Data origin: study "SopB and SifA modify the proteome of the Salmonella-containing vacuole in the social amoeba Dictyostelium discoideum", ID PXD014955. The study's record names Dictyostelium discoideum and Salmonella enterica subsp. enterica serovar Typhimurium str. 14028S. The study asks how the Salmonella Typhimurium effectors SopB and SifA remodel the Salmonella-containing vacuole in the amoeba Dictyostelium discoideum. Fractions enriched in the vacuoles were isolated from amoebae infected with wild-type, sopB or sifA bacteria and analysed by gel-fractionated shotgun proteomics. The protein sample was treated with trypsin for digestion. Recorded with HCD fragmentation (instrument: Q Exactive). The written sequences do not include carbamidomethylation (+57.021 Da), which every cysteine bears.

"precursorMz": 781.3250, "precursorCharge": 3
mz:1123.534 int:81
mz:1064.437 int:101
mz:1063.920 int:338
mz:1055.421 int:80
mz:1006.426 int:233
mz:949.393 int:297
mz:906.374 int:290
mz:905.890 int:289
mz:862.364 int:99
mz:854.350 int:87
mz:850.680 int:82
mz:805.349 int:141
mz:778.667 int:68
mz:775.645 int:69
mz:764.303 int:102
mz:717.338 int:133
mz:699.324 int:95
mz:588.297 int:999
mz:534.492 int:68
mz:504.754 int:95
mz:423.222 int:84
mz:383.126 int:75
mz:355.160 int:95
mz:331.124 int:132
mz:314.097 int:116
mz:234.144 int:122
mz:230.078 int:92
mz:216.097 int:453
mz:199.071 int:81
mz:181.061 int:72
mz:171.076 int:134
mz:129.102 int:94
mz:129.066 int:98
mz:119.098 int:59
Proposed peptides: {"TNDNSSNNNEEDYKEPEQSK": 0.99}
Formula: C92H140N28O44
Precursor error: -2.0 ppm
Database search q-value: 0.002
Protein match: Cytochrome c oxidase assembly protein (coxA, O76740)
Protein's organism: Dictyostelium discoideum
Order not fixed by the main ion series: T1-N2, N8-E11, P16-Q18, S19-K20
Peak identities:
- 234.144: y(2)+
- 588.297: y(5)+
- 717.338: y(6)+
- 423.222: y(7)++
- 504.754: y(8)++
- 1123.534: y(9)+
- 805.349: y(13)++
- 862.364: y(14)++
- 905.890: y(15)++
- 949.393: y(16)++
- 1006.426: y(17)++
- 216.097: b(2)+
- 331.124: b(3)+
- 129.102: y(1)-H2O+
- 699.324: y(6)-H2O+
- 1055.421: y(18)-NH3++
- 199.071: b(2)-NH3+
- 314.097: b(3)-NH3+
- 775.645: precursor-NH3+++
- 230.078: int. ND
- 355.160: int. PEQ